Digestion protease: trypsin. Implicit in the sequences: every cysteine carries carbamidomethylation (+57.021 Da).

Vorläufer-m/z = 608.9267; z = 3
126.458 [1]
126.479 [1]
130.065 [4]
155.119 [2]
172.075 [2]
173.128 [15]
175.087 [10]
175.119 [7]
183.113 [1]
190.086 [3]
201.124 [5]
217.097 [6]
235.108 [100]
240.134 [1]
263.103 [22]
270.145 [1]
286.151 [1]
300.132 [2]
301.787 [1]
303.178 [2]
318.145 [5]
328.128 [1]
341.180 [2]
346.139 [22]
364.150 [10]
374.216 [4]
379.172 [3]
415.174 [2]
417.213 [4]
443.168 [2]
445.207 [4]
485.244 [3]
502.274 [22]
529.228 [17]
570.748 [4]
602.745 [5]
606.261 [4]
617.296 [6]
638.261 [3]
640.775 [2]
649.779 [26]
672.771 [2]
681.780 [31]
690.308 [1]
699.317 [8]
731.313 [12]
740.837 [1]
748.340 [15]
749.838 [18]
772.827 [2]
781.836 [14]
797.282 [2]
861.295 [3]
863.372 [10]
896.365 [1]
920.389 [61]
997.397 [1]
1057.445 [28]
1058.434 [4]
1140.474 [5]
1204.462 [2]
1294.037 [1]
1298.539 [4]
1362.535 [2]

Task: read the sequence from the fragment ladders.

Neutral mass 1823.758 Da (precursor m/z 608.9267, 3+).

y ions: C-terminus first, starting mass water plus a proton (19.018):
y1 175.119: +156.101 = R
y2 303.178: +128.059 = Q
y3 374.216: +71.038 = A
y4 502.274: +128.058 = Q
y5 617.296: +115.022 = D
y6 748.340: +131.044 = M
y7 863.372: +115.032 = D
y8 920.389: +57.017 = G
y9 1057.445: +137.056 = H
MH+ - last y ion: 767.32 = a stretch that the mass alone does not identify

b series, read from the N-terminus, starting from a proton (1.007):
b2 263.103: +262.096 = a gap (could be D + F, or M + M, in either order)
b3 364.150: +101.047 = T

Joining the ladders at b 364.150 and y 1057.445: 404.18 = a stretch that the mass alone does not identify

From these steps alone: [262.096]T[404.18]HGDMDQAQR.

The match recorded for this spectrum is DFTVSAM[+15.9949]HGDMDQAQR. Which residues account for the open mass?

262.096 = DF (calculated 262.095)
404.18 = VSAM[+15.9949] (calculated 404.173)
Whole peptide: calculated 1823.757 Da, measured 1823.758.

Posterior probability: 99%
Peak annotations: 175.12 is y1, 303.18 is y2, 374.22 is y3, 502.27 is y4, 617.30 is y5, 748.34 is y6, 863.37 is y7, 920.39 is y8, 1057.45 is y9, 529.23 is y9^2, 602.75 is y10^2, 638.26 is y11^2, 681.78 is y12^2, 731.31 is y13^2, 781.84 is y14^2, 263.10 is b2, 364.15 is b3, 286.15 is y2-17, 485.24 is y4-17, 570.75 is y10-64^2, 606.26 is y11-64^2, 649.78 is y12-64^2, 672.77 is y12-18^2, 699.32 is y13-64^2, 749.84 is y14-64^2, 772.83 is y14-18^2, 346.14 is b3-18, 445.21 is b4-18, 235.11 is a2, 173.13 is int(TV-28), 183.11 is int(TV-18), 201.12 is int(TV), 443.17 is int(SAM[+15.9949]H)